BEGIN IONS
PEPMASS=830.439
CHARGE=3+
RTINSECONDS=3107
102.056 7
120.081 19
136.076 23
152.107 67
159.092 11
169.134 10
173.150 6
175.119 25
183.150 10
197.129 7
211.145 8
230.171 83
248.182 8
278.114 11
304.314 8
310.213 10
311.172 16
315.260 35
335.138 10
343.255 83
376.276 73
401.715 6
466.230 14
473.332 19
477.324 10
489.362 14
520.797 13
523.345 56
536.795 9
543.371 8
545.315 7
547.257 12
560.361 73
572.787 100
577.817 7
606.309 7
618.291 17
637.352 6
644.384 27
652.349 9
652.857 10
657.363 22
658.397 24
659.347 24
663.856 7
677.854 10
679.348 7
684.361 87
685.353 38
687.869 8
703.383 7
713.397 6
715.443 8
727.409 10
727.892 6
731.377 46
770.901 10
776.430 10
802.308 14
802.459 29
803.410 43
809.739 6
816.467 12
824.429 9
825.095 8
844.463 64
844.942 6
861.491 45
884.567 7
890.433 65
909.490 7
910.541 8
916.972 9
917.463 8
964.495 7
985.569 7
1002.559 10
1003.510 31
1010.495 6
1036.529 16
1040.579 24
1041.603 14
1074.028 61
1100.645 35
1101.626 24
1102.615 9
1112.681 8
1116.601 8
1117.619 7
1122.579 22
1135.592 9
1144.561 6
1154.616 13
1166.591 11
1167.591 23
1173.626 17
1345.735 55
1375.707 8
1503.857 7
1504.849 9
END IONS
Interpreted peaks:
- 175.119: y1 +R
- 606.309: y5
- 401.715: y7++ +PV
- 1036.529: y9 +SF
- 1135.592: y10 +V
- 1345.735: y12 +PI
- 916.972: y17++
- 1074.028: y20++ +PGC[Carbamidomethyl]
- 343.255: b1 +[TMT6plex]-L
- 657.363: b4 +PGC[Carbamidomethyl]
- 1144.561: b9
- 315.260: a1
- 824.429: p-H2O+++
- 120.081: immonium F
- 230.171: whole tag
Leading candidate: [TMT6plex]-LPGC[Carbamidomethyl]PPGVDPIVSFPVALSC[Carbamidomethyl]R + a sodium ion in place of a proton (+21.982 Da) (site open) 0.40
Neutral mass: 2488.295 Da

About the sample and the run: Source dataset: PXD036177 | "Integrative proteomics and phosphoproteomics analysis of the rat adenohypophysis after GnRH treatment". The sample comes from Rattus norvegicus. Recorded for this sample: material: adenohypophysis; multiplexed conditions: negative control and GnRH (gonadorelin) treated. Cleaved with trypsin. Instrument: Q Exactive HF, HCD.